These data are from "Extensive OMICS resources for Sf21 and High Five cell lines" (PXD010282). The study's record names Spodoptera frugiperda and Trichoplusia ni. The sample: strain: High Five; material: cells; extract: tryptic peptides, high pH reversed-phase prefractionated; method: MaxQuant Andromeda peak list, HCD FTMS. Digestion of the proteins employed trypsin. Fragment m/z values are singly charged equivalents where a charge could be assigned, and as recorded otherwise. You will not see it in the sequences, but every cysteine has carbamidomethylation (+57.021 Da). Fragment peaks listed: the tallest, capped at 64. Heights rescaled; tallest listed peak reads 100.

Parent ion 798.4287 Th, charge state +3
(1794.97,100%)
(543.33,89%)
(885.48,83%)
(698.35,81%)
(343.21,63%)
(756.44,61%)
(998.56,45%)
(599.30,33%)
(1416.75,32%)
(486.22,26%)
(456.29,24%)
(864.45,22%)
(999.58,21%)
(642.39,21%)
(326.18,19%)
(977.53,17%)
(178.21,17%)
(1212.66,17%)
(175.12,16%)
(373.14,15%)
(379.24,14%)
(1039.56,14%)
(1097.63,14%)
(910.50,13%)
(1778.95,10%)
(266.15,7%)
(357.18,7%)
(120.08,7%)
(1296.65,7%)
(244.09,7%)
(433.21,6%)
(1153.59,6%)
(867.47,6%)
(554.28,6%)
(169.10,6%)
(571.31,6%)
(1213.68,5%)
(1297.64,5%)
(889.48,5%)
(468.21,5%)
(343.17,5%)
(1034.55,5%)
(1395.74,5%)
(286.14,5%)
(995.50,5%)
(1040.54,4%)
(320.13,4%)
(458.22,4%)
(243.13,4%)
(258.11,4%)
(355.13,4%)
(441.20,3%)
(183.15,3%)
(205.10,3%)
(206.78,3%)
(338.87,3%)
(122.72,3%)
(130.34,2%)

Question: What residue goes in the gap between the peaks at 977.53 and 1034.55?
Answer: Subtraction gives 57.02, which matches the residue mass of glycine (G) (57.02).

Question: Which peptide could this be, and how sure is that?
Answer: LDGAELPPAIGFDVLENVSLPAR
Confidence: confident

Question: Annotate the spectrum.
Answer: {"120.08": "Imm-F", "169.10": "PA internal", "175.12": "y1", "205.10": "GF internal", "243.13": "EL internal", "244.09": "EN internal", "258.11": "GAE internal", "266.15": "PPA internal", "286.14": "b3", "320.13": "GFD internal", "326.18": "y3-NH3", "343.21": "y3", "357.18": "b4", "373.14": "DGAE internal", "379.24": "LPPA internal", "456.29": "y4", "458.22": "a5", "468.21": "b5-H2O", "486.22": "b5", "543.33": "y5", "571.31": "a6", "599.30": "b6", "642.39": "y6", "756.44": "y7", "864.45": "b9", "867.47": "y8-H2O", "885.48": "y8", "889.48": "y17-NH3^2", "977.53": "b10", "998.56": "y9", "1034.55": "b11", "1097.63": "y10", "1212.66": "y11", "1296.65": "b13", "1416.75": "y13", "1794.97": "y17"}

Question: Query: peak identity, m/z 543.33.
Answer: m/z 543.33 is due to y5, that is, the last 5 residues (SLPAR), charge 1+.